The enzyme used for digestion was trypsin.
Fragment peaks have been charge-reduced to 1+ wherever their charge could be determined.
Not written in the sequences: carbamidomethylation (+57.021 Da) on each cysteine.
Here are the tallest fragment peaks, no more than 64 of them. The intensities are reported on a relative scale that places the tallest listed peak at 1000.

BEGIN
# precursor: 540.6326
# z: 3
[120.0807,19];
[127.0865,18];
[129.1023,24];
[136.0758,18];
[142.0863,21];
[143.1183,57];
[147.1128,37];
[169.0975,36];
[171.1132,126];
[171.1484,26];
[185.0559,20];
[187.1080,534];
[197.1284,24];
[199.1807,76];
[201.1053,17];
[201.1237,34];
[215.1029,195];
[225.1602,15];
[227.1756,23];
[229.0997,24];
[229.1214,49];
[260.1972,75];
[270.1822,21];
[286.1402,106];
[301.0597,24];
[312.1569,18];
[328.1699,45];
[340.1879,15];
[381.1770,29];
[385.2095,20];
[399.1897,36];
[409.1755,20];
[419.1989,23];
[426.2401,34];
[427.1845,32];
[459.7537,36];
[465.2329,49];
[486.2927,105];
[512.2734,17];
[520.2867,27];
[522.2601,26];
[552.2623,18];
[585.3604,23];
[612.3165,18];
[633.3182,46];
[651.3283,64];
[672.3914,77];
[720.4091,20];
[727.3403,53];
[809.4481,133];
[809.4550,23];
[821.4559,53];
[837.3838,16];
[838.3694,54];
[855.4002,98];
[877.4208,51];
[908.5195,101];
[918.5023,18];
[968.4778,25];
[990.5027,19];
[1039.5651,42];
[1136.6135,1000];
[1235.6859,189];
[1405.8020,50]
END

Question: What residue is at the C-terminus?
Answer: Lysine, written K.

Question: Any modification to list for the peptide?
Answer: None to report.

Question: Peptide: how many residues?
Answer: Length: 15 residues.

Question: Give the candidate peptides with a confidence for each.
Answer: DVAVVPMVHSVPELK
Estimated confidence: 99%
Close rivals: nothing close

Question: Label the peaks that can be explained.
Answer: {"y1-H2O": 129.1023, "internal VA-CO": 143.1183, "y1": 147.1128, "internal VA": 171.1132, "a2": 187.1080, "internal VP": 197.1284, "internal PM-CO": 201.1053, "b2": 215.1029, "internal PM": 229.0997, "y2": 260.1972, "internal VAV": 270.1822, "b3": 286.1402, "internal VPM": 328.1699, "internal PEL": 340.1879, "b4": 385.2095, "y4": 486.2927, "y9^2+": 520.2867, "internal PMVHS": 552.2623, "y5": 585.3604, "internal PMVHSV": 651.3283, "y6": 672.3914, "y7": 809.4550, "y8": 908.5195, "y9": 1039.5651, "y10": 1136.6135, "y11": 1235.6859, "y13": 1405.8020}